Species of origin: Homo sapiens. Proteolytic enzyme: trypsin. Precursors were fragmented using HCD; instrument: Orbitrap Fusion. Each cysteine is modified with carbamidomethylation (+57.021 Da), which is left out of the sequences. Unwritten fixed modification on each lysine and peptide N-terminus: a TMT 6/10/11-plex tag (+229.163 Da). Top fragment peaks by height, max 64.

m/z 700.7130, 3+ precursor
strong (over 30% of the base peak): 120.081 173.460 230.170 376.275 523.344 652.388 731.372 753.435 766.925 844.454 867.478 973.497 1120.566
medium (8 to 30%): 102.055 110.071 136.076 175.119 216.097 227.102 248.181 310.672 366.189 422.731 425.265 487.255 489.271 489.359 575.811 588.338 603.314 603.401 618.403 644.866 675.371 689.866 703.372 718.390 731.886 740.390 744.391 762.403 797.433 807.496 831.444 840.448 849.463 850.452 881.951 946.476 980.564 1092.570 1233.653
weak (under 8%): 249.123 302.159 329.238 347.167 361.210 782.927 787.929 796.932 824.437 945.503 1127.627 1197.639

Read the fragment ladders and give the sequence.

Given a precursor m/z of 700.7130 and a charge of 3+, the neutral mass equals 2099.117 Da.

y series, reading in from the C-terminus, initial value water plus a proton (19.018):
y1 376.275: +357.257 = K(+229.16)
y2 523.344: +147.069 = F
y3 652.388: +129.044 = E
y4 753.435: +101.047 = T
y5 867.478: +114.043 = N
y6 980.564: +113.086 = L/I
y7 1127.627: +147.063 = F
How far from the last y ion to MH+? 972.50 = an unassigned stretch

b-ion series, N-terminus onward, starting at 1.007 (a proton):
b1 329.238: +328.231 = V with the terminal +229.16
b2 489.271: +160.033 = C(+57.02)
b3 603.314: +114.043 = N
b4 731.372: +128.058 = Q
b5 844.454: +113.082 = L/I
b6 973.497: +129.043 = E
b7 1120.566: +147.069 = F
b8 1233.653: +113.087 = L/I

The peptide VCNQIEFLNTEFK is the match, with a theoretical mass of 2099.113 Da. The steps do not tell L from I, so the letters chosen there are not shown by the ladders.

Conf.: secure, 99%
Ion assignments:
ion	m/z
b6	973.497
b4	731.372
y1	376.275
immonium F	120.081
y2	523.344
b7	1120.566
y5	867.478
y3	652.388
tag ion	230.170
b5	844.454
y4	753.435
y5-NH3	850.452
y5-H2O	849.463
b8	1233.653
b3	603.314
immonium E	102.055
y6	980.564
a4	703.372
b2	489.271
NT internal	216.097
a7	1092.570
y11-H2O 2+	797.433
b1	329.238
a6	945.503
y7	1127.627